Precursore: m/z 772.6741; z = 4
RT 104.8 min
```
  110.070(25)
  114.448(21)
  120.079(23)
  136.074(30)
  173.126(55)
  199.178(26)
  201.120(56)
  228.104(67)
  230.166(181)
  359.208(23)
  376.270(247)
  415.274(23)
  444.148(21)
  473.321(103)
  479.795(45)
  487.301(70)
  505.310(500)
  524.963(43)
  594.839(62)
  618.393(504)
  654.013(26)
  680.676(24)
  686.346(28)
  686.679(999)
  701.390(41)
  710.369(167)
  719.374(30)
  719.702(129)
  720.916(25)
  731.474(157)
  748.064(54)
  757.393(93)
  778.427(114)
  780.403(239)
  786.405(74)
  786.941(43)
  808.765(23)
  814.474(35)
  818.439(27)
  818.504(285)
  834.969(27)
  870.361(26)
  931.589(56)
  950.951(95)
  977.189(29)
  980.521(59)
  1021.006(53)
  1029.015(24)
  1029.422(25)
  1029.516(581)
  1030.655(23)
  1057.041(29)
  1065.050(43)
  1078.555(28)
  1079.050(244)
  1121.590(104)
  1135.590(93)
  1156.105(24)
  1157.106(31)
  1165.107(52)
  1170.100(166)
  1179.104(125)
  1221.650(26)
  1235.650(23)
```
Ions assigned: -
Best hit: not identified
Precursor neutral mass: 3086.667 Da

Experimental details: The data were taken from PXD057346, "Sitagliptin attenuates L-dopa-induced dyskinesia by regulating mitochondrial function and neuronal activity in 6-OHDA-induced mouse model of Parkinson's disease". The sample was sourced from Mus musculus. Sample details: run type: fraction series; material: striatum; mixed conditions: vehicle + L-dopa and sitagliptin + L-dopa; fraction: fraction 11. Proteins were cut into peptides with trypsin. These are HCD spectra acquired on Orbitrap Exploris 240.